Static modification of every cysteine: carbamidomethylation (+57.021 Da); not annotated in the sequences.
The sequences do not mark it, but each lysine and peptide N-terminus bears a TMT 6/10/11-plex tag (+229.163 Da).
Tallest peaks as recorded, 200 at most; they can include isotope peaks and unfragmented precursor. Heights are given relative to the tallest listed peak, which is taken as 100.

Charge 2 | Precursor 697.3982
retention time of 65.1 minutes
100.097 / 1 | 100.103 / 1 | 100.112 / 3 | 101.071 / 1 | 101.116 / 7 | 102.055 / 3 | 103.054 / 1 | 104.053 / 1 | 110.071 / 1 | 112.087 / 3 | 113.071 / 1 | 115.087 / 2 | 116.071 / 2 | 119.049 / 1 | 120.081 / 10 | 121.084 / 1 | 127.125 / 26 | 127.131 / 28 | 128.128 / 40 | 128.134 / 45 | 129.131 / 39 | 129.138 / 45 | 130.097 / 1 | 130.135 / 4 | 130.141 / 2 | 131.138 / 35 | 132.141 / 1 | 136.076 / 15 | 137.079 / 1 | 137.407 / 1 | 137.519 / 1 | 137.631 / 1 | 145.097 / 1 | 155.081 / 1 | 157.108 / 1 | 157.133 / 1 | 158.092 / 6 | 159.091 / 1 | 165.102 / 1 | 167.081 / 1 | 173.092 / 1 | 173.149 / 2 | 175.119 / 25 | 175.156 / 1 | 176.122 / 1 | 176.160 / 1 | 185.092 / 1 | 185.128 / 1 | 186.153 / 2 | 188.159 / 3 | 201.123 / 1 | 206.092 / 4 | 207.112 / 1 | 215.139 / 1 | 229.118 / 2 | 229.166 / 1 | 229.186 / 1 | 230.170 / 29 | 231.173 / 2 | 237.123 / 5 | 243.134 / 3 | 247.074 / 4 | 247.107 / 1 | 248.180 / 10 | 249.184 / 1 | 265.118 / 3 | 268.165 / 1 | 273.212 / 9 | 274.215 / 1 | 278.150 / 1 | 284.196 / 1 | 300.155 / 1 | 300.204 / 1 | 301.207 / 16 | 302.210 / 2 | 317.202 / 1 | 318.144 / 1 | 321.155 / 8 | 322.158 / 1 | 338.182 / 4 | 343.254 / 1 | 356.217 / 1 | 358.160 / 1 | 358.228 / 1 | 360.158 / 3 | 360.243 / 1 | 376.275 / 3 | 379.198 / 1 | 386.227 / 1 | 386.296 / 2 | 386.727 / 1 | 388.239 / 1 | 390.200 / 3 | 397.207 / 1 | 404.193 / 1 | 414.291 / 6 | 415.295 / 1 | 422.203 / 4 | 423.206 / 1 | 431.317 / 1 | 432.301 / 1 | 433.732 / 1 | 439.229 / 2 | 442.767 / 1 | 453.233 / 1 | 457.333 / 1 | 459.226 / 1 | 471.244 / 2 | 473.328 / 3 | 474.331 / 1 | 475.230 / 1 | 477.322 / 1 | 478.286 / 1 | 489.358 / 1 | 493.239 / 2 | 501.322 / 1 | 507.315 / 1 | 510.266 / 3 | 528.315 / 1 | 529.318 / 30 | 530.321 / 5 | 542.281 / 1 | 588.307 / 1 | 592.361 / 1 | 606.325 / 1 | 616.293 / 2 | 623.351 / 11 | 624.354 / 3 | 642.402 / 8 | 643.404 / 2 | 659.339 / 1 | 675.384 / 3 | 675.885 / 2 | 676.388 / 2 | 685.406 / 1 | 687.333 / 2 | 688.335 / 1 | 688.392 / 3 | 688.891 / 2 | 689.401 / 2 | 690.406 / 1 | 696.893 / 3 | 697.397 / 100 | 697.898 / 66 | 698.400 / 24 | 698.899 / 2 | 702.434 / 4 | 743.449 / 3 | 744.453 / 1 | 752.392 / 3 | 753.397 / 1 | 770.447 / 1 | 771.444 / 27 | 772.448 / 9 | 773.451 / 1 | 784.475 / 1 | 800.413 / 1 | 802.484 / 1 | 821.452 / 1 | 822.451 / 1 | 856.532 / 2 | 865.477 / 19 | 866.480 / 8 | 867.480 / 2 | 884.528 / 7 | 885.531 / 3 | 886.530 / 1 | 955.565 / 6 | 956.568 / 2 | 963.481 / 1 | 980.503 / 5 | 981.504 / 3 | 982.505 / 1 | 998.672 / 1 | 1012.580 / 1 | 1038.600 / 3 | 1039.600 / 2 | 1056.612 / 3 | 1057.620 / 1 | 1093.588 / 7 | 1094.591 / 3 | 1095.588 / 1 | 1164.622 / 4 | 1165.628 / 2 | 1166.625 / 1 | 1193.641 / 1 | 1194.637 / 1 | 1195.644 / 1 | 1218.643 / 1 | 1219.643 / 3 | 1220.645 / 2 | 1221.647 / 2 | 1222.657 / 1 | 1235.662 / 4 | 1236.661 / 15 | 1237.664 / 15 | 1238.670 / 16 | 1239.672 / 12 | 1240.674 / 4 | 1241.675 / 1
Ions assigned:
- immonium E, 102.055
- immonium R-NH3, 112.087
- reporter ion, 127.125
- reporter ion, 127.131
- reporter ion, 128.128
- reporter ion, 128.134
- reporter ion, 129.131
- reporter ion, 129.138
- reporter ion, 130.135
- reporter ion, 130.141
- reporter ion, 131.138
- reporter ion M+1, 132.141
- immonium Y, 136.076
- immonium Y M+1, 137.079
- internal AT-CO, 145.097
- internal AT-H2O, 155.081
- y1-H2O, 157.108
- internal IA-CO, 157.133
- y1-NH3, 158.092
- internal AT, 173.092
- y1, 175.119
- y1 M+1, 176.122
- internal IA, 185.128
- internal LD-CO, 201.123
- internal IE-CO, 215.139
- internal LD, 229.118
- intact tag, 230.170
- intact tag M+1, 231.173
- internal TY-CO, 237.123
- internal IE, 243.134
- internal TY-H2O, 247.107
- internal TY, 265.118
- a1, 273.212
- a1 M+1, 274.215
- b1, 301.207
- b1 M+1, 302.210
- y2-NH3, 321.155
- y2-NH3 M+1, 322.158
- y2, 338.182
- internal IEI, 356.217
- internal DIE, 358.160
- a2, 386.296
- b2, 414.291
- b2 M+1, 415.295
- y3-NH3, 422.203
- y3-NH3 M+1, 423.206
- y3, 439.229
- internal LDIE, 471.244
- y4-NH3, 493.239
- a3, 501.322
- y4, 510.266
- b3, 529.318
- b3 M+1, 530.321
- y5-NH3, 606.325
- y5, 623.351
- y5 M+1, 624.354
- b4, 642.402
- b4 M+1, 643.404
- precursor-H2O²⁺, 688.392
- precursor-H2O²⁺ M+1, 688.891
- precursor²⁺, 697.397
- precursor²⁺ M+1, 697.898
- precursor²⁺ M+2, 698.400
- precursor²⁺ M+3, 698.899
- a5, 743.449
- a5 M+1, 744.453
- y6, 752.392
- y6 M+1, 753.397
- b5, 771.444
- b5 M+1, 772.448
- b5 M+2, 773.451
- a6, 856.532
- y7, 865.477
- y7 M+1, 866.480
- y7 M+2, 867.480
- b6, 884.528
- b6 M+1, 885.531
- b6 M+2, 886.530
- b7, 955.565
- b7 M+1, 956.568
- y8-NH3, 963.481
- y8, 980.503
- y8 M+1, 981.504
- y8 M+2, 982.505
- b8-H2O, 1038.600
- b8-H2O M+1, 1039.600
- b8, 1056.612
- b8 M+1, 1057.620
- y9, 1093.588
- y9 M+1, 1094.591
- y9 M+2, 1095.588
ID: ALDIEIATYR
Confidence: 80%
Not ruled out: ALDLEIATYR [20%]
Neutral mass: 1392.782 Da

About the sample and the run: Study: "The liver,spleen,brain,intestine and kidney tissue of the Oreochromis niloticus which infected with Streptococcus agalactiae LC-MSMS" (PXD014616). Derived from Oreochromis niloticus niloticus. Conditions of this sample: fraction: 10. Peptides were produced with trypsin as the protease. The spectra come from Q Exactive, and fragmentation was by HCD.